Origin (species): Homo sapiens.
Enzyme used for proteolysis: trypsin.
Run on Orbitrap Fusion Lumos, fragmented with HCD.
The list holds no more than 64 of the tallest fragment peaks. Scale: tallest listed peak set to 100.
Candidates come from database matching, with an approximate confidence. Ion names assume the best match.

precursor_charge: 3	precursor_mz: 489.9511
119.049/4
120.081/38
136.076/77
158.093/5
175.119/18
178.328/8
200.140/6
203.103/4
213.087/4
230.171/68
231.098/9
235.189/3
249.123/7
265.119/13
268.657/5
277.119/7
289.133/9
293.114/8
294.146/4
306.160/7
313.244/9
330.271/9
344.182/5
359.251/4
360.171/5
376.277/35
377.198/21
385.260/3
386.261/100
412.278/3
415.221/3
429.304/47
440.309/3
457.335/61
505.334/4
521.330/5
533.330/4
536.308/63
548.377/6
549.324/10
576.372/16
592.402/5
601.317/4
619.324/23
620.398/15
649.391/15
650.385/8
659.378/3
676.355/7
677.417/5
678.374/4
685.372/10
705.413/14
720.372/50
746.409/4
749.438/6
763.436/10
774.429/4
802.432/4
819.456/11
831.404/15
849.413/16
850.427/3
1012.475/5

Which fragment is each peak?
y1 376.277, y2 536.308, y2++ 268.657, y3 649.391, y4 763.436, b2 429.304, b3 576.372, b4 705.413, b5 819.456, y1-NH3 359.251, y4-NH3 746.409, b2-NH3 412.278, b5-NH3 802.432, a3 548.377, a4 677.417, Imm-F 120.081, intact tag 230.171

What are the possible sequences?
#1 AK(+229.16)FENLC(+57.02)K(+229.16)	99%